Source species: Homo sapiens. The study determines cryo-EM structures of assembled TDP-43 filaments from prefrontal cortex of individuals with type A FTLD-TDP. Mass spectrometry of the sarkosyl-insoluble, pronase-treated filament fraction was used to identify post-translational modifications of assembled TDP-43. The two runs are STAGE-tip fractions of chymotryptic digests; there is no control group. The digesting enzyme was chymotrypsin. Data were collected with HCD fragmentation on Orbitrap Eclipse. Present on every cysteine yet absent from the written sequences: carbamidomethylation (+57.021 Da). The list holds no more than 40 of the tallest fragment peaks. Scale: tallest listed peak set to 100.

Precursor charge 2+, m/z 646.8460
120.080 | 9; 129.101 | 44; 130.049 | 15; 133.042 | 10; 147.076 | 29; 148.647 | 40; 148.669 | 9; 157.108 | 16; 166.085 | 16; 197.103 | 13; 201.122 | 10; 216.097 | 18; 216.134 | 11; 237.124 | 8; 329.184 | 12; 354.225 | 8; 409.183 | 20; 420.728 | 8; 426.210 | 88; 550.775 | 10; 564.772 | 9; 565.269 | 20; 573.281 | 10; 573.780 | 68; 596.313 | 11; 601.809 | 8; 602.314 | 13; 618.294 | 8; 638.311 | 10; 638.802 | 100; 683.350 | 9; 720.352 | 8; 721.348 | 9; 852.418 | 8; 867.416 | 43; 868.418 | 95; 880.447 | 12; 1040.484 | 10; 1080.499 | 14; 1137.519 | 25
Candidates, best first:
1) TNLAKYPASTVQ - low
Fragment ions: 130.05 y(1)-NH3 | 147.08 y(1) | 216.10 b(2) | 329.18 b(3) | 596.31 y(11)^2 | 602.31 y(6)